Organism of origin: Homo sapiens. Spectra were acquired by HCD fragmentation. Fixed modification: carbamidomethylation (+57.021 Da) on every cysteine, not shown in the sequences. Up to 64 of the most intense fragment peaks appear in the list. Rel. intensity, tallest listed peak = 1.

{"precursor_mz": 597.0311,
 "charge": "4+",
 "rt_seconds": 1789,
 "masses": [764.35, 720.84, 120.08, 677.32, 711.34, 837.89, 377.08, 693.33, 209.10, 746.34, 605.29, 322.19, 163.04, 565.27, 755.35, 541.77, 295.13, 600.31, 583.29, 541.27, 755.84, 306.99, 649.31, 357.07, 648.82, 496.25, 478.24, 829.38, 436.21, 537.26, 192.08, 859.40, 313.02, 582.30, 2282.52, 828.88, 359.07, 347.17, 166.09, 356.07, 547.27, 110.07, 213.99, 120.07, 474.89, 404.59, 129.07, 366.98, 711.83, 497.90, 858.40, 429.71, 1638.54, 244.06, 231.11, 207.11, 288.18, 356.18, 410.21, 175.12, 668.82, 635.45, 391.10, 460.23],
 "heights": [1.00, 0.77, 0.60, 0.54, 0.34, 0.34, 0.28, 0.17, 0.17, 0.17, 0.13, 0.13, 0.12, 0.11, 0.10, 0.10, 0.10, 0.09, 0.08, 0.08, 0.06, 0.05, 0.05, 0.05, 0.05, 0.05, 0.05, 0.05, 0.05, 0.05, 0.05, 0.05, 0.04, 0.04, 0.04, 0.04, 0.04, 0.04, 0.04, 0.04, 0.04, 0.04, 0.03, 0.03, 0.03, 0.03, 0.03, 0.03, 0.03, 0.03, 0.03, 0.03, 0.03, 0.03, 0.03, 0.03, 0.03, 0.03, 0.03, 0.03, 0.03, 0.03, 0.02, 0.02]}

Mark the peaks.
175.12 = y1, 436.21 = y4, 537.26 = y5, 541.27 = y10++, 605.29 = y11++, 648.82 = y12++, 677.32 = y13++, 720.84 = y14++, 764.35 = y15++, 837.89 = y16++, 209.10 = b2, 322.19 = b3, 496.25 = b5, 583.29 = b6, 711.34 = b7, 356.18 = b7++, 858.40 = b8, 429.71 = b8++, 711.83 = y14-H2O++, 755.35 = y15-H2O++, 755.84 = y15-NH3++, 828.88 = y16-H2O++, 829.38 = y16-NH3++, 478.24 = b5-H2O, 565.27 = b6-H2O, 693.33 = b7-H2O, 347.17 = b7-H2O++, 110.07 = Imm-H, 120.08 = Imm-F, 541.77 = y10++ isotope

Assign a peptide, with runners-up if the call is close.
AHLSSSQFSSGSQSSRDVTSSSR 0.99

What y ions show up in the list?
y1, y4, y5, y10, y11, y12, y13, y14, y15 and y16.

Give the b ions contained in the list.
b2, b3, b5, b6, b7 and b8.